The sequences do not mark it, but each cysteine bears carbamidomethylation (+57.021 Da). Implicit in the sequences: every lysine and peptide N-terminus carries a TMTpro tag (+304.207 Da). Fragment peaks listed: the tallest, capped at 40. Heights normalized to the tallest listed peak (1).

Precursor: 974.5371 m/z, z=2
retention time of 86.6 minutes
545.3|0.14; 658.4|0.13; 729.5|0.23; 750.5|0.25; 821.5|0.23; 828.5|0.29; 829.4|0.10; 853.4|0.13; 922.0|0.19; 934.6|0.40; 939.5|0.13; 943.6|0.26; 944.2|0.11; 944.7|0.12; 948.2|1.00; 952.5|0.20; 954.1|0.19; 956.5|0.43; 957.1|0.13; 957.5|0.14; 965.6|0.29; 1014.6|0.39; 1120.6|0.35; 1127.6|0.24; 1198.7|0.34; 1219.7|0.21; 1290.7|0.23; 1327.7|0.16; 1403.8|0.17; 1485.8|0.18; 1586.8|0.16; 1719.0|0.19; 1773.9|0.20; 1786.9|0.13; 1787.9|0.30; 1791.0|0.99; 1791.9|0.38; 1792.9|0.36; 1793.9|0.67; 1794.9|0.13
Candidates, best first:
* GTGTEALGEVALGLAER, probability 0.99
Mass error: -0.1 ppm; Intensity explained: 44%; Cleavages seen: 12 of 16; Protein: Uncharacterized protein (KY5_4895, A0A291QEN5); Protein's organism: Streptomyces formicae; Residues whose order the peaks leave open: G3-T4, G13-E16
Annotated peaks:
545.3|0.14 [y5]; 658.4|0.13 [y6]; 729.5|0.23 [y7]; 750.5|0.25 [b5]; 821.5|0.23 [b6]; 828.5|0.29 [y8]; 829.4|0.10 [y8 iso1]; 853.4|0.13 [n/a]; 922.0|0.19 [n/a]; 934.6|0.40 [b7]; 939.5|0.13 [n/a]; 943.6|0.26 [n/a]; 944.2|0.11 [n/a]; 944.7|0.12 [n/a]; 948.2|1.00 [n/a]; 952.5|0.20 [n/a]; 954.1|0.19 [n/a]; 956.5|0.43 [n/a]; 957.1|0.13 [n/a]; 957.5|0.14 [y9]; 965.6|0.29 [prec-H2O^2]; 1014.6|0.39 [y10]; 1120.6|0.35 [b9]; 1127.6|0.24 [y11]; 1198.7|0.34 [y12]; 1219.7|0.21 [b10]; 1290.7|0.23 [b11]; 1327.7|0.16 [y13]; 1403.8|0.17 [b12]; 1485.8|0.18 [y15]; 1586.8|0.16 [y16]; 1719.0|0.19 [n/a]; 1773.9|0.20 [b16]; 1786.9|0.13 [n/a]; 1787.9|0.30 [n/a]; 1791.0|0.99 [n/a]; 1791.9|0.38 [n/a]; 1792.9|0.36 [n/a]; 1793.9|0.67 [n/a]; 1794.9|0.13 [n/a]

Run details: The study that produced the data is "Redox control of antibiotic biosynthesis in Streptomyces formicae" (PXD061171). The biological material was derived from Streptomyces formicae. The sample: material: whole-cell biomass; medium: SFM agar; time: 5 days growth. Proteolytic enzyme: trypsin. Tandem mass spectra were obtained on Orbitrap Eclipse by means of CID fragmentation. Expect fragment mass errors of up to 0.5 m/z.